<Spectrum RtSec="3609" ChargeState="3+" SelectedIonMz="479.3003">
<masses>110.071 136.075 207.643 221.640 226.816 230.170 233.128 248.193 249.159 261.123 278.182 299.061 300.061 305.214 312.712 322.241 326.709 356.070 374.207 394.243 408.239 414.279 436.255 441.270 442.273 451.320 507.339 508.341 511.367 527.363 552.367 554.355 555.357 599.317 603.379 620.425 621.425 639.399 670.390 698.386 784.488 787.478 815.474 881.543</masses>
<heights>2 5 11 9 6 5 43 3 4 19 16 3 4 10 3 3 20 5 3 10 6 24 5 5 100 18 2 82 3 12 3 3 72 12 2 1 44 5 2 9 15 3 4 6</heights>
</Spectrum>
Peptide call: (tmtpro)-HLPYIGK(tmtpro) (99%)
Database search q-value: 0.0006 | Precursor neutral mass: 1434.879 Da
Peak annotations:
110.07	immonium H
136.08	immonium Y
221.64	b1++
233.13	int PY-CO
261.12	int PY
278.18	b2++
305.21	tag ion
326.71	b3++
374.21	int LPY
408.24	b4++
414.28	a1
441.27	y5++
442.27	b1
451.32	y1
508.34	y2
527.36	a2
555.36	b2
621.43	y3
784.49	y4
787.48	a4
815.47	b4
881.54	y5

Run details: Peptides were produced with trypsin as the protease. What were the spectra measured on? Orbitrap Fusion Lumos.